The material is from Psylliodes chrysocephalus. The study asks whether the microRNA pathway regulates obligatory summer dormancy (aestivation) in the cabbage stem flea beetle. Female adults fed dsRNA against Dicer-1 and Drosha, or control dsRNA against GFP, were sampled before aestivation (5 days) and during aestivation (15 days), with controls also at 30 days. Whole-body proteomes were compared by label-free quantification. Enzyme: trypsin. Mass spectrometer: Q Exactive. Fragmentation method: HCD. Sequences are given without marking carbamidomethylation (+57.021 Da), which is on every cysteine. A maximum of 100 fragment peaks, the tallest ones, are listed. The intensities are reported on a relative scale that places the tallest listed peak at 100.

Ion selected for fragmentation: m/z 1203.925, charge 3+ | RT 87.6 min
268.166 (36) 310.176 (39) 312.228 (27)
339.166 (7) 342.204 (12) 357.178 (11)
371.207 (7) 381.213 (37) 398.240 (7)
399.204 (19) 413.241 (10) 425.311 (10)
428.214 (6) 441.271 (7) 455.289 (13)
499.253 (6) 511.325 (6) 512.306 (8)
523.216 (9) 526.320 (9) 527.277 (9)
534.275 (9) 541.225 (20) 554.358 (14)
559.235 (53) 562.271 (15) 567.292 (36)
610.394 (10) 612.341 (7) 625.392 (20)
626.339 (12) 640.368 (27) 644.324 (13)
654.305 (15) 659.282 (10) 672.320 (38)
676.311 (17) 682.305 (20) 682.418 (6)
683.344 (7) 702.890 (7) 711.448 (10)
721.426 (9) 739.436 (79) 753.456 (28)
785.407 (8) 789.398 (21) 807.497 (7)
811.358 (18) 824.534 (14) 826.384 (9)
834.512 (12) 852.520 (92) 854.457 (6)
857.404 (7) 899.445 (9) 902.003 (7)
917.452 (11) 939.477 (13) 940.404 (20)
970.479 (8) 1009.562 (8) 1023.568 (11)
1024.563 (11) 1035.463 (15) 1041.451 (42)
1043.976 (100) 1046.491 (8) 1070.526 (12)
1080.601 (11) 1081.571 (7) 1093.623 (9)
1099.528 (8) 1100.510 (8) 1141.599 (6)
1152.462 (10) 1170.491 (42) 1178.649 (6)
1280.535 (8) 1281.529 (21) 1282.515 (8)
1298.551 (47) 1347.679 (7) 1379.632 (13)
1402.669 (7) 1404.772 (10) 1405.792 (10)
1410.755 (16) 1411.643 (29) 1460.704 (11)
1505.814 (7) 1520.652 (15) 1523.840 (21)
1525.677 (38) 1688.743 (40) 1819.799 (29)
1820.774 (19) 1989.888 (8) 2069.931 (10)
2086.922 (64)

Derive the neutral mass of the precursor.
Neutral mass = 3 × (m/z − 1.00728) = 3608.753 Da.

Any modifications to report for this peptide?
Negative.

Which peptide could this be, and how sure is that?
VLVLEAGGLPSATSDIPGLMYNLQETEEDWAYK
Confidence: secure

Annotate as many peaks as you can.
268.166 -> GLP internal; 310.176 -> y2; 312.228 -> b3; 342.204 -> VLE internal; 357.178 -> PSAT internal; 381.213 -> y3; 399.204 -> PGLM internal; 413.241 -> VLEA internal; 425.311 -> b4; 455.289 -> LVLE internal; 554.358 -> b5; 559.235 -> PSATSD internal; 562.271 -> PGLMY internal; 567.292 -> y4; 625.392 -> b6; 676.311 -> PGLMYN internal; 682.418 -> b7; 721.426 -> b8-H2O; 739.436 -> b8; 811.358 -> y6; 834.512 -> b9-H2O; 852.520 -> b9; 940.404 -> y7; 1035.463 -> y17-NH3²⁺; 1041.451 -> y8; 1043.976 -> y17²⁺; 1100.510 -> y18²⁺; 1170.491 -> y9; 1280.535 -> y10-H2O; 1281.529 -> y10-NH3; 1298.551 -> y10; 1379.632 -> y24²⁺; 1410.755 -> b15; 1411.643 -> y11; 1505.814 -> b16-H2O; 1523.840 -> b16; 1525.677 -> y12; 1688.743 -> y13; 1819.799 -> y14; 1989.888 -> y16; 2069.931 -> y17-NH3; 2086.922 -> y17

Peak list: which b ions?
b3, b4, b5, b6, b7, b8, b9, b15 and b16.